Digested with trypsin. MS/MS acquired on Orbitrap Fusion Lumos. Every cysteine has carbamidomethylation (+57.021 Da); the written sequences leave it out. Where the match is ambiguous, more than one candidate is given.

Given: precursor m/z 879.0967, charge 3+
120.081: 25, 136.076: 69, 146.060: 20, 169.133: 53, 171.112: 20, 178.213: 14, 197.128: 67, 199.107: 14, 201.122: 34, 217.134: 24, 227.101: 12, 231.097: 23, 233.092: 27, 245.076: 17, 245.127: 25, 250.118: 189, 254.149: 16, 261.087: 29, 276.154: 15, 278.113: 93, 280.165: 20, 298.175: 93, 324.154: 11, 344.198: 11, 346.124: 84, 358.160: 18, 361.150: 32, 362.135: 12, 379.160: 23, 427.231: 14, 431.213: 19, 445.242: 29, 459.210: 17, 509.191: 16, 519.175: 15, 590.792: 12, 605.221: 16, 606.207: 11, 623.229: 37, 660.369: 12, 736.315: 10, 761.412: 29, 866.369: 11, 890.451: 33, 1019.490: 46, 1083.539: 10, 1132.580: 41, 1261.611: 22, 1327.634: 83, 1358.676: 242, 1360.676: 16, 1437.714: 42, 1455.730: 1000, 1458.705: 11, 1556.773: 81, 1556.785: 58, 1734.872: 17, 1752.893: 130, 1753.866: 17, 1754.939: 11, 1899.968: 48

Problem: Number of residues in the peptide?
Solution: 22 residues.

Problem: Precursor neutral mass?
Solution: 2634.268 Da, where the mass equals 3 times (m/z − 1.00728).

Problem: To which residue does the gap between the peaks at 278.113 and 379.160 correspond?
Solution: The step is 101.047; threonine (T) has residue mass 101.048 and matches it.

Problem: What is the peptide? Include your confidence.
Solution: NYTEDIFPVTPPELEETIRDEK
Certainty: 99%
Other possibilities: none

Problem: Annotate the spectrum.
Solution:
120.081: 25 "F immonium", 136.076: 69 "Y immonium", 146.060: 20 "unassigned", 169.133: 53 "internal PV-CO", 171.112: 20 "internal TP-CO", 178.213: 14 "unassigned", 197.128: 67 "internal PV", 199.107: 14 "internal TP", 201.122: 34 "internal VT", 217.134: 24 "internal FP-CO", 227.101: 12 "internal PE", 231.097: 23 "internal TE", 233.092: 27 "unassigned", 245.076: 17 "internal ED", 245.127: 25 "internal FP", 250.118: 189 "a2", 254.149: 16 "unassigned", 261.087: 29 "b2-NH3", 276.154: 15 "y2", 278.113: 93 "b2", 280.165: 20 "internal PVT-H2O", 298.175: 93 "internal PVT", 324.154: 11 "internal PPE", 344.198: 11 "internal FPV", 346.124: 84 "internal TED", 358.160: 18 "internal EDI", 361.150: 32 "b3-H2O", 362.135: 12 "b3-NH3", 379.160: 23 "b3", 427.231: 14 "unassigned", 431.213: 19 "unassigned", 445.242: 29 "internal FPVT", 459.210: 17 "internal TEDI", 509.191: 16 "unassigned", 519.175: 15 "unassigned", 590.792: 12 "unassigned", 605.221: 16 "b5-H2O", 606.207: 11 "b5-NH3", 623.229: 37 "b5", 660.369: 12 "y5", 736.315: 10 "b6", 761.412: 29 "y6", 866.369: 11 "unassigned", 890.451: 33 "y7", 1019.490: 46 "y8", 1083.539: 10 "unassigned", 1132.580: 41 "y9", 1261.611: 22 "y10", 1327.634: 83 "unassigned", 1358.676: 242 "y11", 1360.676: 16 "unassigned", 1437.714: 42 "y12-H2O", 1455.730: 1000 "y12", 1458.705: 11 "unassigned", 1556.773: 81 "unassigned", 1556.785: 58 "y13", 1734.872: 17 "y15-H2O", 1752.893: 130 "y15", 1753.866: 17 "unassigned", 1754.939: 11 "unassigned", 1899.968: 48 "y16"

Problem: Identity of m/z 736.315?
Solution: m/z 736.315 is assigned as b6, that is, the first 6 residues (NYTEDI), charge 1+.

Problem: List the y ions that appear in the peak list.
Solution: y2, y5, y6, y7, y8, y9, y10, y11, y12, y13, y15 and y16.